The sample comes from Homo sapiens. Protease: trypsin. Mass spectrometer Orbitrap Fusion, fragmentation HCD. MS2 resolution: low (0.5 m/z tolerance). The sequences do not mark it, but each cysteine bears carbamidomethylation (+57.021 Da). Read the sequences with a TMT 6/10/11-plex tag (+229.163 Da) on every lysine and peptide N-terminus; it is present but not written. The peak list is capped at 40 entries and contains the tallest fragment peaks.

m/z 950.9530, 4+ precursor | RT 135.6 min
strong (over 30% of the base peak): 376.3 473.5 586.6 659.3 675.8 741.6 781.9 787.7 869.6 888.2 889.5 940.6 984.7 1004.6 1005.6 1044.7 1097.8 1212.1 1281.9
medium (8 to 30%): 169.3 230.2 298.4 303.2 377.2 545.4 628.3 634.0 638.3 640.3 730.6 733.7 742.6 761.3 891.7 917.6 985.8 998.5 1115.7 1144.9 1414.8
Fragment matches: [(303.2, "y2 +QR"), (545.4, "y4 +LE"), (741.6, "y6 +PV"), (869.6, "y7 +Q"), (984.7, "y8 +D"), (1097.8, "y9 +L"), (761.3, "y12++ +M[Oxidation]YL"), (659.3, "b4"), (889.5, "b6 +TE"), (1004.6, "b7 +D"), (1414.8, "b11"), (742.6, "y6 M+1"), (985.8, "y8 M+1")]
Leading candidate: M[Oxidation]PGQTEDPAELMLENYDTM[Oxidation]YLLDQPVLEQR, probability 0.50; else M[Oxidation]PGQTEDPAELM[Oxidation]LENYDTMYLLDQPVLEQR, probability 0.40
The doubt is over which residue is modified.
Organism: Homo sapiens
Observed mass: 3799.783 Da